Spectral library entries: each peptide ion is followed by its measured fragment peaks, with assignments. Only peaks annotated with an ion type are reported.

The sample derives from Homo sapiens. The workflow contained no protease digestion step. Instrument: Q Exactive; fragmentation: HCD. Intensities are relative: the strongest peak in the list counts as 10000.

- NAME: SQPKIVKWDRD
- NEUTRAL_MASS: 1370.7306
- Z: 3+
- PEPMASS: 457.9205
Mass | rel_int | ion
:-: | :-: | :-:
199.07 | 899 | b2-NH3+
216.10 | 3106 | b2+
287.62 | 479 | y4-NH3++
290.15 | 996 | y2+
339.24 | 1830 | internal PKI
341.26 | 402 | internal KIV
386.22 | 829 | y9+++
405.18 | 844 | y3+
423.23 | 770 | b4-H2O+
466.26 | 786 | y7++
530.30 | 1897 | y8++
578.83 | 10000 | y9++
591.26 | 4143 | y4+
634.35 | 412 | y10-NH3++
719.36 | 2516 | y5+
818.42 | 2720 | y6+
931.51 | 3780 | y7+
1059.61 | 407 | y8+
Probability correct: 99%

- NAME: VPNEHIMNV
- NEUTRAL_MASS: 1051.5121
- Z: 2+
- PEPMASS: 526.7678
Mass | rel_int | ion
:-: | :-: | :-:
110.07 | 4995 | Imm-H
118.09 | 6101 | y1+
169.13 | 4302 | a2+
197.13 | 3090 | b2+
215.10 | 6307 | y2-NH3+
232.13 | 9452 | y2+
345.68 | 2159 | b6++
363.17 | 1856 | y3+
381.15 | 2140 | internal NEH
468.23 | 2811 | b8++
468.72 | 7381 | y8-NH3++
477.23 | 9178 | y8++
478.21 | 7118 | internal PNEH
494.24 | 2310 | internal NEHI
549.28 | 2111 | a5+
577.28 | 8509 | b5+
591.29 | 10000 | internal PNEHI
662.37 | 3522 | a6+
690.36 | 8203 | b6+
722.33 | 7171 | internal PNEHIM
821.41 | 4679 | b7+
856.41 | 3396 | y7+
935.45 | 2705 | b8+
936.43 | 8140 | y8-NH3+
953.46 | 7924 | y8+
Probability correct: 99%